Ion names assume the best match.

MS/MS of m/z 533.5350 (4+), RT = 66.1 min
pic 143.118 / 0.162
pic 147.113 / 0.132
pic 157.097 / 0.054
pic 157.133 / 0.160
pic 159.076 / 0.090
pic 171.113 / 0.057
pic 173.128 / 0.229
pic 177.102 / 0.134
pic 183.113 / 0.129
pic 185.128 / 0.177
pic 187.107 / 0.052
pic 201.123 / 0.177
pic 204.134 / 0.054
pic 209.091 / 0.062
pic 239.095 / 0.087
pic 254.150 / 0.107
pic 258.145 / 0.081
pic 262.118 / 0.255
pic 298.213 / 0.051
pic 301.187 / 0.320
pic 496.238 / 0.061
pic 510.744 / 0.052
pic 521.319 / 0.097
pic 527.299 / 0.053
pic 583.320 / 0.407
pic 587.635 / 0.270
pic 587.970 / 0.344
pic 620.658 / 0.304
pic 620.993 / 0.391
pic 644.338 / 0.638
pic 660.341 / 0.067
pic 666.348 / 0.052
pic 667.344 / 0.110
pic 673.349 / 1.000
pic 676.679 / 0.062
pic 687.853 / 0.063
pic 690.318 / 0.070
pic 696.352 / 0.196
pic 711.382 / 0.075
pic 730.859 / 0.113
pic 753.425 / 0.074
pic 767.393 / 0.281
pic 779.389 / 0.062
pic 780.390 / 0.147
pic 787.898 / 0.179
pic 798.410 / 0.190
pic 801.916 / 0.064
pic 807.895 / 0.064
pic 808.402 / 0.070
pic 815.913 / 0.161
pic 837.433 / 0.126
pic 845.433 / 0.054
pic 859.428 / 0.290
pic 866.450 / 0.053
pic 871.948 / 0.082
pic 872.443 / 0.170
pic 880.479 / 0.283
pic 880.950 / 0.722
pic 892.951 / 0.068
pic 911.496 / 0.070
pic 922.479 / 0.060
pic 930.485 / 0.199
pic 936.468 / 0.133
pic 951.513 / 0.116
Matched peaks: [(147.113, "y1"), (204.134, "y2"), (301.187, "y3"), (687.853, "y12 2+"), (787.898, "y14 2+"), (837.433, "y15 2+"), (880.950, "y16 2+"), (587.635, "y16 3+"), (930.485, "y17 2+"), (620.658, "y17 3+"), (644.338, "y18 3+"), (673.349, "y19 3+"), (201.123, "b2"), (187.107, "y2-NH3"), (779.389, "y14-NH3 2+"), (871.948, "y16-H2O 2+"), (872.443, "y16-NH3 2+"), (183.113, "b2-H2O"), (254.150, "b3-H2O"), (173.128, "a2"), (143.118, "internal-AV-CO"), (159.076, "internal-SA"), (171.113, "internal-AV"), (258.145, "internal-SAV"), (587.970, "y16 3+ M+1"), (620.993, "y17 3+ M+1")]
Best candidate: ISAVSVAERVAFERGEEPGK
ID confidence: very high, 99%
Chemical formula: C92H151N27O31
Mass error: +1.9 ppm
Taxon: Homo sapiens
Measured neutral mass: 2130.111 Da
Residues the ladder does not order: A7-E8, R9-E17

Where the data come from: Origin (species): Homo sapiens. Proteins were subjected to digestion with trypsin. The fragmentation method was HCD.